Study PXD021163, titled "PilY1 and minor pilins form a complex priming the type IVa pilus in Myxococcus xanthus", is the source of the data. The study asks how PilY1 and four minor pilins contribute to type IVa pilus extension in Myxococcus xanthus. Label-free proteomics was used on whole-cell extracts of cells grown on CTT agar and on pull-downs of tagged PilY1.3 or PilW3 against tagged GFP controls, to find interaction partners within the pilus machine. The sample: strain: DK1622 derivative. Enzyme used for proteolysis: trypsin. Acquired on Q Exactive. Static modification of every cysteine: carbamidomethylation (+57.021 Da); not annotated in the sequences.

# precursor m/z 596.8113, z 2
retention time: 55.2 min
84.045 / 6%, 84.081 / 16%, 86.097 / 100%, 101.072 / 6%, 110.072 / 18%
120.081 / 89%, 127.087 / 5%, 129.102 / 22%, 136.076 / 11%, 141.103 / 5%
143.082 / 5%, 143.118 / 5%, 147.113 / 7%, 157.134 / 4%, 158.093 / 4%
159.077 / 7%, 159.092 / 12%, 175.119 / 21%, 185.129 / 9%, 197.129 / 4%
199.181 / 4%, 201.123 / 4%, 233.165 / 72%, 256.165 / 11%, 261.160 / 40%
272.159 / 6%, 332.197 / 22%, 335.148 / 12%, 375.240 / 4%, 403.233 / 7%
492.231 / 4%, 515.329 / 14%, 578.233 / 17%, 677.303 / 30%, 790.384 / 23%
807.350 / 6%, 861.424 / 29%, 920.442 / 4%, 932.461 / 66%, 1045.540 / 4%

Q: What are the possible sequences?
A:
1. FLAALVNECR [99%]

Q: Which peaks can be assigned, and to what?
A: 84.045 is imm E-H2O, 86.097 is imm L/I, 120.081 is imm F, 143.082 is int(AA), 157.134 is int(LA-CO), 158.093 is y1-NH3, 175.119 is y1, 185.129 is int(LA), 233.165 is a2, 256.165 is int(LAA), 261.160 is b2, 332.197 is b3, 335.148 is y2, 375.240 is a4, 403.233 is b4, 578.233 is y4, 677.303 is y5, 790.384 is y6, 861.424 is y7, 932.461 is y8, 1045.540 is y9